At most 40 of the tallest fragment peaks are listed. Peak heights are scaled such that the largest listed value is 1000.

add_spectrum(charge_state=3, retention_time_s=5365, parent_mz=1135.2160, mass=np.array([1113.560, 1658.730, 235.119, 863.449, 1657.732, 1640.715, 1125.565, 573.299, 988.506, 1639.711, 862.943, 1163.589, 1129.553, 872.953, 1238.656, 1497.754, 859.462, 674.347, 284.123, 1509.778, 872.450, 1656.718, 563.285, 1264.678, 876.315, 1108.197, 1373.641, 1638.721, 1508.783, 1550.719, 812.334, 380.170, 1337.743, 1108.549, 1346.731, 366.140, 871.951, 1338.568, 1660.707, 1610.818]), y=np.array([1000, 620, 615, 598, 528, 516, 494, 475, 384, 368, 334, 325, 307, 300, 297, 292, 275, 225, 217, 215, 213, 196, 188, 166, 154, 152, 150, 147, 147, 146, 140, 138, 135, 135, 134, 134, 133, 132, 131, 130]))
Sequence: RM[+15.9949]PC[+57.0215]AEDYLSVVLNQLC[+57.0215]VLHEK[+58.0055]TPVSDR [very weak, 35%]
Peak identities: y5 = 573.299; y6 = 674.347; b7-CH4SO = 812.334; y9-H2O = 1108.549; parent-NH3+++ = 1129.553; y21++ = 1264.678; b11 = 1338.568; b12-CH4SO = 1373.641; b13 = 1550.719

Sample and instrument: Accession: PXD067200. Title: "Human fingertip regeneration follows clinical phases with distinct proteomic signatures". Source organism: Homo sapiens. Recorded for this sample: material: wound fluid; clinical group: fingertip amputation wound; treatment: silicone finger cap. The proteins were cleaved with trypsin. Instrument for these spectra: Q Exactive HF.